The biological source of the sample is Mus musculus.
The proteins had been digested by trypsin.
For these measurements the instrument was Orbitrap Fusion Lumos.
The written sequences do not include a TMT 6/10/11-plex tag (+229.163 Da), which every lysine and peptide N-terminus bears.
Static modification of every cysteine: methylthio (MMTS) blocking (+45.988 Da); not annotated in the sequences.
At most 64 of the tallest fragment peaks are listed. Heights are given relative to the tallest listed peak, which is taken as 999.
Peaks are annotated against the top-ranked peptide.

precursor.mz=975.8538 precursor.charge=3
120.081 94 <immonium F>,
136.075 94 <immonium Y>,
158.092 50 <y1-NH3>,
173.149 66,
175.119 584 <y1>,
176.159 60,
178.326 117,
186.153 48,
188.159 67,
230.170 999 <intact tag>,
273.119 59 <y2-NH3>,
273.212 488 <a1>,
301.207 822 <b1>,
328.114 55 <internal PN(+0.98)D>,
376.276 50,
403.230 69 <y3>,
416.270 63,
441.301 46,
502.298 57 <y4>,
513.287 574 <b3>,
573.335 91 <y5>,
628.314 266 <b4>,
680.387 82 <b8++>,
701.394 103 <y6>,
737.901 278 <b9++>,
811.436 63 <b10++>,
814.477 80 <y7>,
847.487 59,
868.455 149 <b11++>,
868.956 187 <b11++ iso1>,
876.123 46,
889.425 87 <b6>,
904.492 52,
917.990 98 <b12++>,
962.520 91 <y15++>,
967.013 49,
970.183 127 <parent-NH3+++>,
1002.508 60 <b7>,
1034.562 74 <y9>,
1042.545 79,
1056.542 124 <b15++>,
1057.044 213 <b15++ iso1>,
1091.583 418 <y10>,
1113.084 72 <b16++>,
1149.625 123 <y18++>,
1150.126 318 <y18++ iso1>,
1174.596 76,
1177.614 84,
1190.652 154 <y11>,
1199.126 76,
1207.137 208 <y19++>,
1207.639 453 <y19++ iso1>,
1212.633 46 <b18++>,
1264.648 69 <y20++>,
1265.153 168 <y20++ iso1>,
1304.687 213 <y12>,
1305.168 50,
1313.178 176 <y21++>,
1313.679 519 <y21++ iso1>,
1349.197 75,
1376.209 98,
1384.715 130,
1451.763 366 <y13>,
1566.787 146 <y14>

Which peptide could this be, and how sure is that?
APN(+0.98)DFNLKDFNVGGYIQAVLDR (0.99)

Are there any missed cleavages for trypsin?
Yes, 1: after K8.